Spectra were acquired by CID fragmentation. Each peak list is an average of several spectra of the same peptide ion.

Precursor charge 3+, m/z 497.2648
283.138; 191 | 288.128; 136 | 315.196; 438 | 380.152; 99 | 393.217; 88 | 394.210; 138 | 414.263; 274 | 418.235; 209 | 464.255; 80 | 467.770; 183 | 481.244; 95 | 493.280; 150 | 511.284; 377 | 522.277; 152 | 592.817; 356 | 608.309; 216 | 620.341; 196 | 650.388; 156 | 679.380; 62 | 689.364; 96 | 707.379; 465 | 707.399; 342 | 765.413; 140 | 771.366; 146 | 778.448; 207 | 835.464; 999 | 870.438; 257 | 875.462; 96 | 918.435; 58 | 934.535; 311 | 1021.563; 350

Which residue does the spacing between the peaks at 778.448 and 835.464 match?
The gap is 57.016, which matches glycine (G), residue mass 57.021.

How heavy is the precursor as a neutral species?
Computed: 1488.773 Da. Method: (m/z − 1.00728) × 3.

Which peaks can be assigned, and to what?
y3 = 315.196 | y4 = 414.263 | y6 = 650.388 | y7 = 707.399 | y8 = 778.448 | y9 = 835.464 | y9(2+) = 418.235 | y10 = 934.535 | y10(2+) = 467.770 | y11 = 1021.563 | y11(2+) = 511.284 | y12(2+) = 592.817 | b3-18 = 288.128 | internal GHVV = 393.217

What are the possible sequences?
1. ASFYSVGAGHVVPAK (prob. 99%)

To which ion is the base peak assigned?
m/z 835.464 is identified as y9, representing the last 9 residues (GAGHVVPAK), charge 1+.

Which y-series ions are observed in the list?
y3, y4, y6, y7, y8, y9, y10, y11 and y12.

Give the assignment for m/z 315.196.
m/z 315.196 is labelled y3, which refers to the last 3 residues (PAK), charge 1+.